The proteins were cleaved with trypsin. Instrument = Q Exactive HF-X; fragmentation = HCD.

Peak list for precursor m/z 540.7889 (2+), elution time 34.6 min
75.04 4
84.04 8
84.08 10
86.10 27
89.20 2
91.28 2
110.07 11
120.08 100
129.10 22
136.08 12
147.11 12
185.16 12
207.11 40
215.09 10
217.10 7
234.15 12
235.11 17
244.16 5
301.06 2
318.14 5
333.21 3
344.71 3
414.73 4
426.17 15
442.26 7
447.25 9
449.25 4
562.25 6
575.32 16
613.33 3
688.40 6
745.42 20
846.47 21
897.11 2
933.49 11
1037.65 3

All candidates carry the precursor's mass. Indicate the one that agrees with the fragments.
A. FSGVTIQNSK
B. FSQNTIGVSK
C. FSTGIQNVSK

Answer: C
Matched fragment ions of the b and y series: 5 for A, 6 for B and 11 for C.

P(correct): 99%
Annotation: {"84.04": "imm Q-NH3", "84.08": "imm K-NH3", "86.10": "imm L/I", "120.08": "imm F", "129.10": "y1-H2O", "147.11": "y1", "207.11": "a2", "217.10": "b2-H2O", "234.15": "y2", "235.11": "b2", "318.14": "b3-H2O", "333.21": "y3", "344.71": "y6^2", "414.73": "y8-H2O^2", "447.25": "y4", "575.32": "y5", "688.40": "y6", "745.42": "y7", "846.47": "y8", "933.49": "y9"}